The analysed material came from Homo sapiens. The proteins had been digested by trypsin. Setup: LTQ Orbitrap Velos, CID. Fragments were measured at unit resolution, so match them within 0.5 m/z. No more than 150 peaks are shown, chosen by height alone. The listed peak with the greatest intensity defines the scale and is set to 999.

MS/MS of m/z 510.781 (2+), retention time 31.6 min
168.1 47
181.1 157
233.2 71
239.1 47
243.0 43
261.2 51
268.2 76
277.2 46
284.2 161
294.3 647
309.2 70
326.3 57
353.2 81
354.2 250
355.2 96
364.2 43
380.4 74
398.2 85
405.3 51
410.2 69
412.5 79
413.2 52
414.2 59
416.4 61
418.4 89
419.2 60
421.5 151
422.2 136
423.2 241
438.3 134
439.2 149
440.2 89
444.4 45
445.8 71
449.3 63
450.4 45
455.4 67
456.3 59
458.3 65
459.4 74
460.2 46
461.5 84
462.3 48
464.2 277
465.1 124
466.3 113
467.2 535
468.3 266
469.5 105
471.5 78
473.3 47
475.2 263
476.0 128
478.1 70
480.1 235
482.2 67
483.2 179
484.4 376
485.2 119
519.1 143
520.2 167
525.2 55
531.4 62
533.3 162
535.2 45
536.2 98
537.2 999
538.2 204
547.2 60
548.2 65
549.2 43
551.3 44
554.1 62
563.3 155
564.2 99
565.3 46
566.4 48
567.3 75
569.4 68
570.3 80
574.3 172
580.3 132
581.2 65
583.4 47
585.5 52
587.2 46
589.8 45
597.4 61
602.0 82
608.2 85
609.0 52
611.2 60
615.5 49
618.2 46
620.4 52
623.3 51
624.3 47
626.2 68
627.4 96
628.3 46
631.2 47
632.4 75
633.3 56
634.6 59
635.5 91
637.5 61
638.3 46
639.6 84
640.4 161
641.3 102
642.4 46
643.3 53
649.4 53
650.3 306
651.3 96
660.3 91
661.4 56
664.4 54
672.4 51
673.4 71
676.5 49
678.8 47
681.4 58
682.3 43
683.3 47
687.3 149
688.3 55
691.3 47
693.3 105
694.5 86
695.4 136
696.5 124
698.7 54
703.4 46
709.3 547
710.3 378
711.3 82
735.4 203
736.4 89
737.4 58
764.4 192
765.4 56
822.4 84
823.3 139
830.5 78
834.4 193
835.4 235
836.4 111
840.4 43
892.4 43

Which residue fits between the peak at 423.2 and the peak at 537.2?
The distance between the peaks is 114.0, which fits the residue mass of asparagine (N), 114.0.

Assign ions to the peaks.
181.1 [y_1 +R(+6.02)] | 294.3 [y_2 +I] | 423.2 [y_3 +E] | 537.2 [y_4 +N] | 650.3 [y_5 +I] | 764.4 [y_6 +N] | 835.4 [y_7 +A] | 418.4 [y_7++] | 892.4 [y_8 +G] | 484.4 [b_5] | 840.4 [b_8 +NEI] | 277.2 [y_2-NH3] | 520.2 [y_4-NH3] | 632.4 [y_5-H2O] | 168.1 [b_2-H2O] | 239.1 [b_3-H2O] | 353.2 [b_4-H2O] | 467.2 [b_5-NH3] | 580.3 [b_6-H2O] | 709.3 [b_7-H2O] | 822.4 [b_8-H2O] | 823.3 [b_8-NH3] | 485.2 [b_5 M+1] | 538.2 [y_4 M+1] | 651.3 [y_5 M+1] | 765.4 [y_6 M+1] | 836.4 [y_7 M+1]

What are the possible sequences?
- QGANINEIR(+6.02) [99%]

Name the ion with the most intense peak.
At m/z 537.2: y_4, corresponding to the last 4 residues (NEIR), charge 1+.